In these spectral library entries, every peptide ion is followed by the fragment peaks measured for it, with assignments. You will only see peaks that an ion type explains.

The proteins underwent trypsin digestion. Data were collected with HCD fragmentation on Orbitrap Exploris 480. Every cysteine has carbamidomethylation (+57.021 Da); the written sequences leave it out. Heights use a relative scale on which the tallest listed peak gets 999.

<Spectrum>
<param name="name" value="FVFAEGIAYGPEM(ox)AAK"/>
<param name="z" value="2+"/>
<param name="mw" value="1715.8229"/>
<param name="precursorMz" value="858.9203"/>
<mz>120.081 129.102 136.076 201.123 219.149 247.144 394.212 436.222 465.248 501.267 651.311 655.341 662.316 719.338 818.404 882.401 889.441 953.438 1059.550 1066.514 1123.545 1252.591 1323.624 1406.696 1470.689</mz>
<rel>791 522 153 503 709 768 377 179 262 197 262 226 340 826 240 616 398 999 326 268 570 292 158 133 180</rel>
<annotation>"Imm-F" "y1-H2O" "Imm-Y" "y2-NH3" "a2" "b2" "b3" "y4" "b4" "y5-CH4SO" "b6" "y7-CH4SO" "y6" "y7" "y8-CH4SO" "y8" "y9-CH4SO" "y9" "y11-CH4SO" "y10" "y11" "y12" "y13" "y14-CH4SO" "y14"</annotation>
</Spectrum>
Confidence in the match: very high, 99%

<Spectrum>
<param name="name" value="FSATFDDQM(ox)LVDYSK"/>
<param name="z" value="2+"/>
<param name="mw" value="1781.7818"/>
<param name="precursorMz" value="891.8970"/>
<mz>120.081 129.102 130.086 136.076 145.097 147.113 159.077 173.092 207.113 216.134 217.097 221.128 231.113 234.145 235.108 242.113 249.123 260.124 263.103 288.134 306.144 364.150 379.198 389.182 391.129 397.208 407.193 435.189 479.179 504.211 506.153 512.235 536.250 611.303 651.279 688.805 724.388 730.323 739.330 765.844 871.422 882.894 935.479 982.456 999.483 1041.403 1050.509 1059.418 1114.507 1165.538 1211.523 1212.515 1229.535 1312.607 1359.587 1376.604 1413.651 1477.652 1484.688 1548.688</mz>
<rel>961 170 68 48 117 197 54 152 384 46 688 235 35 534 434 171 127 137 53 636 136 68 101 430 47 429 234 51 35 52 65 999 73 430 35 80 321 38 70 74 221 52 78 131 148 40 149 40 348 334 45 71 693 258 35 481 111 240 41 79</rel>
<annotation>"Imm-F" "y1-H2O" "y1-NH3" "Imm-Y" "int(AT-CO)" "y1" "int(SA)" "int(AT)" "a2" "y2-H2O" "b2-H2O" "int(TF-CO)" "int(TF-H2O)" "y2" "b2" "int(SAT-H2O)" "int(TF)" "int(SAT)" "int(FD)" "b3-H2O" "b3" "int(TFD)" "y3-H2O" "b4-H2O" "int(DQM(ox))" "y3" "b4" "int(ATFD)" "int(TFDD)" "int(DQM(ox)L)" "int(DDQM(ox))" "y4" "b5-H2O" "y5" "b6-H2O" "y11++" "y6" "y12-H2O++" "y12++" "y13-H2O++" "y7" "prec-H2O++" "y8-CH4SO" "y8-NH3" "y8" "b9-H2O" "y9-CH4SO" "b9" "y9" "y10-CH4SO" "y10-H2O" "y10-NH3" "y10" "y11-CH4SO" "y11-NH3" "y11" "y12-CH4SO" "y12" "y13-CH4SO" "y13"</annotation>
</Spectrum>
Confidence in the match: very high, 99%

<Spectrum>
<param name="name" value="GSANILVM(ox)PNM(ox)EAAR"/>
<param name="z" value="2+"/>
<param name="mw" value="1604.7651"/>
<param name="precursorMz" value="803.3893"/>
<mz>145.061 175.119 185.165 186.087 198.087 200.139 213.160 216.098 227.176 228.134 247.112 299.171 302.146 312.131 313.115 317.193 330.141 341.217 360.195 412.255 415.230 425.213 426.198 440.287 443.224 446.238 476.206 528.314 538.299 539.282 556.310 582.278 627.385 638.350 655.377 738.415 740.369 771.391 785.393 887.404 951.402 986.472 1050.470 1099.556 1163.555 1212.636 1276.640</mz>
<rel>67 215 51 136 157 99 58 52 62 120 41 93 44 64 50 67 384 82 51 41 275 95 446 45 399 43 75 79 53 188 200 41 41 93 142 39 497 142 70 545 999 617 926 715 815 86 109</rel>
<annotation>"b2" "y1" "int(LV-CO)" "int(AN)" "b3-H2O" "int(NI-CO)" "int(LV)" "b3" "int(IL)" "int(NI)" "int(VM(ox))" "int(ANI)" "a4" "b4-H2O" "b4-NH3" "y3" "b4" "int(NIL)" "int(LVM(ox))" "int(ANIL)" "a5" "b5-H2O" "b5-NH3" "int(NILV)" "b5" "y4" "y8++" "a6" "b6-H2O" "b6-NH3" "b6" "y10++" "a7" "b7-NH3" "b7" "b8-CH4SO" "y7-CH4SO" "prec-CH4SO++" "b8-NH3" "y8-CH4SO" "y8" "y9-CH4SO" "y9" "y10-CH4SO" "y10" "y11-CH4SO" "y11"</annotation>
</Spectrum>
Confidence in the match: very high, 99%

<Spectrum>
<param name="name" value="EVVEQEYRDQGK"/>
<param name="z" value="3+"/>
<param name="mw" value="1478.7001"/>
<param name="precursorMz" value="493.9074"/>
<mz>101.071 102.055 129.102 130.086 136.076 147.113 171.149 186.124 199.145 201.123 204.134 211.108 229.118 240.098 258.108 310.176 314.183 315.166 332.193 357.177 383.696 417.870 447.219 448.217 503.241 503.734 512.246 567.762 576.768 603.322 617.788 626.302 675.836 749.356 766.385 878.402 895.428 1006.451 1023.484 1152.528</mz>
<rel>93 258 294 100 105 175 41 41 28 854 149 133 309 130 55 80 71 101 162 38 124 44 39 152 168 394 436 689 999 49 64 769 29 36 152 43 189 61 140 34</rel>
<annotation>"Imm-Q" "a1" "y1-H2O" "y1-NH3" "Imm-Y" "y1" "int(VV-CO)" "y2-H2O" "int(VV)" "a2" "y2" "b2-H2O" "b2" "int(EQ-H2O)" "int(EQ)" "b3-H2O" "y3-H2O" "y3-NH3" "y3" "int(VEQ)" "y6++" "y10+++" "y4" "y7++" "y8-H2O++" "y8-NH3++" "y8++" "y9-H2O++" "y9++" "y5" "y10-NH3++" "y10++" "y11++" "y6-NH3" "y6" "y7-NH3" "y7" "y8-NH3" "y8" "y9"</annotation>
</Spectrum>
Confidence in the match: very high, 99%

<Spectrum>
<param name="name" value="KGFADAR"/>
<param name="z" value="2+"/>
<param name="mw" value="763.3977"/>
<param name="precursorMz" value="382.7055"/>
<mz>101.107 112.087 120.081 158.093 168.113 169.097 175.119 177.102 186.124 205.097 229.129 246.156 315.181 316.163 333.195 361.183 373.699 374.192 391.160 404.228 415.195 432.221 501.248 502.229 519.256 579.289 619.283 636.310</mz>
<rel>54 30 86 67 18 69 152 14 46 22 28 786 18 24 24 48 37 168 17 17 14 105 21 56 115 198 21 999</rel>
<annotation>"a1" "Imm-R-NH3" "Imm-F" "y1-NH3" "b2-H2O" "b2-NH3" "y1" "int(GF-CO)" "b2" "int(GF)" "y2-NH3" "y2" "b3-H2O" "b3-NH3" "b3" "y3" "prec-H2O++" "prec-NH3++" "int(GFAD)" "b4" "y4-NH3" "y4" "b5-H2O" "b5-NH3" "b5" "y5" "y6-NH3" "y6"</annotation>
</Spectrum>
Confidence in the match: very high, 99%